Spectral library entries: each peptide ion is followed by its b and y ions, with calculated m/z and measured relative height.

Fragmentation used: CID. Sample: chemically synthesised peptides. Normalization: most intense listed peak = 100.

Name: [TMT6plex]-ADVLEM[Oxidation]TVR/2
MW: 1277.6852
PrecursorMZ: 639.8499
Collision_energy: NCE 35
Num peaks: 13
301.207 6 b1
382.702 11 y6^2
416.234 100 b2
515.303 17 b3
522.270 22 y4
628.387 28 b4
757.429 67 b5
764.397 6 y6
863.466 50 y7
904.465 6 b6
978.492 17 y8
1005.512 6 b7
1104.581 6 b8

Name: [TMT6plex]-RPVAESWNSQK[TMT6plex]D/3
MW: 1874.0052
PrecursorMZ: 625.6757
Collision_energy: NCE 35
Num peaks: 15
386.271 4 b1
391.740 11 b5^2
435.256 7 b6^2
491.303 22 y2
528.295 15 b7^2
582.393 19 b3
585.317 48 b8^2
611.799 11 y8^2
692.862 11 b10^2
706.393 100 y4
782.472 7 b5
820.436 19 y5
869.504 7 b6
1055.583 4 b7
1093.548 4 y7

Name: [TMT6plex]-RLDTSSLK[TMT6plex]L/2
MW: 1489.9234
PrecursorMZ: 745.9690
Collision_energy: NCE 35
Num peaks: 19
345.242 2 y4^2
358.219 1 b4^2
386.271 14 b1
439.281 1 y6^2
489.360 15 y2
499.355 6 b2
501.793 2 b7^2
602.444 9 y3
614.382 97 b3
680.422 61 b8^2
689.476 100 y4
715.430 22 b4
776.508 9 y5
802.462 2 b5
877.556 95 y6
889.494 3 b6
992.583 12 y7
1002.578 8 b7
1105.667 20 y8

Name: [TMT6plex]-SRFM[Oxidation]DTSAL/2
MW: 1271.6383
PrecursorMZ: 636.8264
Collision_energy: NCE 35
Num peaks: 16
203.139 2 y2
317.202 1 b1
384.207 4 b4^2
391.219 2 y4
441.721 100 b5^2
473.303 4 b2
492.245 10 b6^2
506.246 1 y5
535.761 21 b7^2
571.279 66 b8^2
620.372 2 b3
800.349 1 y7
882.434 3 b5
983.482 1 b6
1070.514 3 b7
1141.551 1 b8

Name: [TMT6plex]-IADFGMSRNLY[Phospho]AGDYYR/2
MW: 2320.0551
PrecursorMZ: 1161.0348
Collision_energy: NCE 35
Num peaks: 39
343.254 4 b1
414.291 7 b2
501.246 23 y3
529.318 100 b3
667.858 1 b10^2
673.294 2 y5
676.387 7 b4
685.798 1 y10^2
729.314 1 y11^2
733.408 9 b5
744.331 4 y6
789.373 1 b11^2
794.834 1 y12^2
823.345 1 y13^2
853.402 1 b13^2
864.449 9 b6
896.879 26 y14^2
910.916 2 b14^2
951.481 4 b7
954.393 7 y15^2
987.361 16 y7
989.911 14 y16^2
992.447 1 b15^2
1073.979 18 b16^2
1100.445 16 y8
1107.582 88 b8
1214.488 13 y9
1221.625 11 b9
1334.709 15 b10
1370.589 2 y10
1457.621 5 y11
1577.739 1 b11
1588.661 3 y12
1645.683 7 y13
1705.797 2 b13
1792.751 51 y14
1820.824 2 b14
1907.778 1 y15
1978.815 2 y16

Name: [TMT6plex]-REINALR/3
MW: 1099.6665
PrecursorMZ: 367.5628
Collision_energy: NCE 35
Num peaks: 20
175.119 62 y1
180.124 1 y3^2
193.639 17 b1^2
237.145 2 y4^2
258.161 16 b2^2
288.203 18 y2
293.687 2 y5^2
314.703 6 b3^2
358.208 25 y6^2
359.240 53 y3
371.724 13 b4^2
386.271 3 b1
407.243 62 b5^2
463.785 92 b6^2
473.283 100 y4
515.314 4 b2
586.367 16 y5
628.398 1 b3
715.410 5 y6
813.478 6 b5

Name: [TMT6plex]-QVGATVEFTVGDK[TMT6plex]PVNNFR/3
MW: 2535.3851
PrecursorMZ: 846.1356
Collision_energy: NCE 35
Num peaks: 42
322.187 1 y2
358.229 12 b1
436.230 1 y3
457.297 9 b2
514.319 6 b3
550.273 4 y4
552.330 100 y7^2
585.356 6 b4
609.843 4 y8^2
638.354 9 y9^2
649.342 3 y5
686.403 11 b5
687.888 10 y10^2
738.412 6 y11^2
746.394 22 y6
785.472 11 b6
811.946 13 y12^2
876.468 5 y13^2
896.006 15 b13^2
914.514 18 b7
926.002 3 y14^2
944.533 3 b14^2
976.526 5 y15^2
994.067 8 b15^2
1012.044 3 y16^2
1040.555 13 y17^2
1051.088 6 b16^2
1061.583 6 b8
1090.089 13 y18^2
1103.652 14 y7
1108.110 3 b17^2
1162.631 5 b9
1181.644 17 b18^2
1218.679 3 y8
1261.699 4 b10
1275.701 12 y9
1318.720 2 b11
1374.769 4 y10
1433.747 36 b12
1475.817 2 y11
1622.885 2 y12
1751.928 1 y13

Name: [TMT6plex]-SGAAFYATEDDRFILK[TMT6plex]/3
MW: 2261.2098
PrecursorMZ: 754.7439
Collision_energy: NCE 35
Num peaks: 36
317.202 4 b1
374.224 4 b2
375.260 2 y4^2
376.276 33 y1
445.261 18 b3
453.310 100 y5^2
489.360 39 y2
510.824 90 y6^2
516.298 19 b4
568.337 25 y7^2
602.444 20 y3
632.859 3 y8^2
663.366 27 b5
683.382 8 y9^2
718.901 12 y10^2
757.360 3 b12^2
800.433 12 y11^2
826.430 22 b6
830.894 4 b13^2
873.967 19 y12^2
887.436 13 b14^2
897.467 15 b7
905.613 4 y5
909.485 12 y13^2
943.978 24 b15^2
945.004 14 y14^2
973.515 21 y15^2
998.514 8 b8
1020.640 7 y6
1127.557 12 b9
1135.667 1 y7
1242.584 52 b10
1357.611 17 b11
1365.758 2 y9
1436.795 2 y10
1599.858 1 y11

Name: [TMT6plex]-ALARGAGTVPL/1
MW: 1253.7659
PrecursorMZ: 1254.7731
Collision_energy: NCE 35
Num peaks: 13
414.291 42 b2
485.328 47 b3
486.292 3 y5
641.430 89 b4
698.451 11 b5
769.488 11 b6
770.452 22 y8
826.510 19 b7
841.489 22 y9
927.557 44 b8
954.573 50 y10
1026.626 100 b9
1123.678 47 b10

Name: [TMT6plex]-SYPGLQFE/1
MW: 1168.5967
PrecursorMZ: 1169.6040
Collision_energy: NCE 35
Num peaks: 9
423.187 1 y3
480.266 48 b2
577.318 2 b3
634.340 20 b4
690.346 81 y6
747.424 53 b5
853.409 43 y7
875.482 100 b6
1022.551 71 b7

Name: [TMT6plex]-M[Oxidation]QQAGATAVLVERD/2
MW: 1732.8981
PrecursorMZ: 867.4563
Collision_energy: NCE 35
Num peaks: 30
290.146 21 y2
377.206 11 b1
401.227 2 y7^2
419.188 16 y3
487.269 2 y9^2
505.264 8 b2
515.780 3 y10^2
518.257 16 y4
615.328 2 y12^2
631.341 34 y5
633.323 15 b3
679.357 5 y13^2
704.360 23 b4
730.409 16 y6
761.381 11 b5
800.938 100 b13^2
801.446 66 y7
832.418 11 b6
902.494 26 y8
933.466 11 b7
973.531 13 y9
1004.503 15 b8
1030.553 61 y10
1101.590 48 y11
1103.572 34 b9
1216.656 21 b10
1229.648 24 y12
1315.724 13 b11
1357.707 35 y13
1444.767 18 b12